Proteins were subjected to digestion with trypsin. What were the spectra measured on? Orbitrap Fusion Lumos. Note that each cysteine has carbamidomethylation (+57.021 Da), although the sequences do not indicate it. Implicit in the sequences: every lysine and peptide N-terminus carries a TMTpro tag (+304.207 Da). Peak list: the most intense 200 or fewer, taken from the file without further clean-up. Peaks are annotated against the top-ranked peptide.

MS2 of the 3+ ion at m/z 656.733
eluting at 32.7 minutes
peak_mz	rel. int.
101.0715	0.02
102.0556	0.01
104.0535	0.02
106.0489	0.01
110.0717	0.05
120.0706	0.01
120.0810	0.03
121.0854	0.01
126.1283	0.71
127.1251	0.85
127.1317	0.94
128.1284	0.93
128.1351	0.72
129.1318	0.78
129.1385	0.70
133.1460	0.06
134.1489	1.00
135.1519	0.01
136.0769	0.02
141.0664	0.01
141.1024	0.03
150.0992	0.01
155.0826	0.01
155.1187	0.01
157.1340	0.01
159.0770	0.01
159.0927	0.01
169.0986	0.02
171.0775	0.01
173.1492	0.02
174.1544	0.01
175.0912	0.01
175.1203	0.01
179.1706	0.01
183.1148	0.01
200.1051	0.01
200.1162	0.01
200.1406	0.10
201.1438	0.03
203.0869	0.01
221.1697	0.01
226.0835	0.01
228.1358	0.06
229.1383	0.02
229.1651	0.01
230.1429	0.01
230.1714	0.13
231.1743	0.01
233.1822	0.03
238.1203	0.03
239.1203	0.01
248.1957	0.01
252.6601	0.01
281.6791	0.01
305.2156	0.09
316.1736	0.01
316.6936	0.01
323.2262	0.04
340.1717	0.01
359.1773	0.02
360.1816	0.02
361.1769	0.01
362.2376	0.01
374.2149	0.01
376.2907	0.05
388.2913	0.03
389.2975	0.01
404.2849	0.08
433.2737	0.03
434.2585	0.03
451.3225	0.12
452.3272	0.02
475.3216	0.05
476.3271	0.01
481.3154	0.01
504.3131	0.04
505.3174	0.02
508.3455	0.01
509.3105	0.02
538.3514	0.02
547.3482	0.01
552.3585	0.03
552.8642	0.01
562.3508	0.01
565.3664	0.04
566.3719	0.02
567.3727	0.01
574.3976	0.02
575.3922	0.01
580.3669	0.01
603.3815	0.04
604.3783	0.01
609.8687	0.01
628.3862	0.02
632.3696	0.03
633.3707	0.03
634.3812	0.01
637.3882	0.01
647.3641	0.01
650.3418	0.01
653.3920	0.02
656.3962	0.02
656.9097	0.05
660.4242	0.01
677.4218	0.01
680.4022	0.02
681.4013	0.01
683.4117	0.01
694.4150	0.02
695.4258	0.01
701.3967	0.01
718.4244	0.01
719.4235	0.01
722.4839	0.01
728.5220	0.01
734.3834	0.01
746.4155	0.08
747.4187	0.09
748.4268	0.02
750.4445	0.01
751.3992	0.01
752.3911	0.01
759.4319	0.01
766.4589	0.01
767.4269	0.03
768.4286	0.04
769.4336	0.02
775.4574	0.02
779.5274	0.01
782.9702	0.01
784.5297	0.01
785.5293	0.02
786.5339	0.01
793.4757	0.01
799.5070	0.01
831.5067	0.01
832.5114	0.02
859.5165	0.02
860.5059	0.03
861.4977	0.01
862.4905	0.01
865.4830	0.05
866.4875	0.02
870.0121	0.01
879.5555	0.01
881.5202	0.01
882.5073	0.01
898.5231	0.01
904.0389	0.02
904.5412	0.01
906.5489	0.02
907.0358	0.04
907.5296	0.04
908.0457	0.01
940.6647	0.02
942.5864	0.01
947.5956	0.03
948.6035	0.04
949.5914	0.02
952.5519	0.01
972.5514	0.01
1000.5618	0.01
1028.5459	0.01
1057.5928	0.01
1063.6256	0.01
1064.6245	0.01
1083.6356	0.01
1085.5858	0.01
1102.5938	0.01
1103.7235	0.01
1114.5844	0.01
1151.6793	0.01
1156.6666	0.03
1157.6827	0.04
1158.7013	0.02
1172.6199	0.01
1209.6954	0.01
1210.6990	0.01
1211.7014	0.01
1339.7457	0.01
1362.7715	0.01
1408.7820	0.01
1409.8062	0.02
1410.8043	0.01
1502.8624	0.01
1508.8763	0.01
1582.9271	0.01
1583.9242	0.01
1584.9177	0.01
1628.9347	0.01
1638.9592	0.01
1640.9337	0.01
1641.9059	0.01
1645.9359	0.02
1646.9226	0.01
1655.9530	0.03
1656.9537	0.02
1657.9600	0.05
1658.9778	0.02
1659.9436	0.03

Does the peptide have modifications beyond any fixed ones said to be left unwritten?
No, none to report.

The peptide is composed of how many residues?
9 residues long.

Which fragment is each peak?
451.3225 -> y_1 +K; 1103.7235 -> y_4 +YGK; 552.3585 -> y_4++; 609.8687 -> y_5++ +D; 683.4117 -> y_6++ +F; 404.2849 -> b_1 +V; 475.3216 -> b_2 +A; 603.3815 -> b_3 +Q; 750.4445 -> b_4 +F; 865.4830 -> b_5 +D; 1028.5459 -> b_6 +Y; 759.4319 -> b_8++ +GK; 376.2907 -> a_1; 575.3922 -> a_3; 101.0715 -> Q immonium; 120.0810 -> F immonium; 136.0769 -> Y immonium; 305.2156 -> whole tag; 126.1283 -> tag reporter; 127.1251 -> tag reporter; 127.1317 -> tag reporter; 128.1284 -> tag reporter; 128.1351 -> tag reporter; 129.1318 -> tag reporter; 129.1385 -> tag reporter; 133.1460 -> tag reporter; 134.1489 -> tag reporter; 135.1519 -> tag reporter; 121.0854 -> F immonium 13C; 452.3272 -> y_1 13C; 476.3271 -> b_2 13C; 552.8642 -> y_4++ 13C; 866.4875 -> b_5 13C

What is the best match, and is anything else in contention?
VAQFDYGKK
Confidence: near certain
Not ruled out: -

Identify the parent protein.
ATPase family AAA domain-containing protein 3A (Atad3a, Q925I1), residues 505 to 513.

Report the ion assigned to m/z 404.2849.
m/z 404.2849 corresponds to b_1, i.e. the first residue (V), charge 1+.

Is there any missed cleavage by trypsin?
n = 1; after K8.

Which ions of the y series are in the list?
y1, y4, y5 and y6.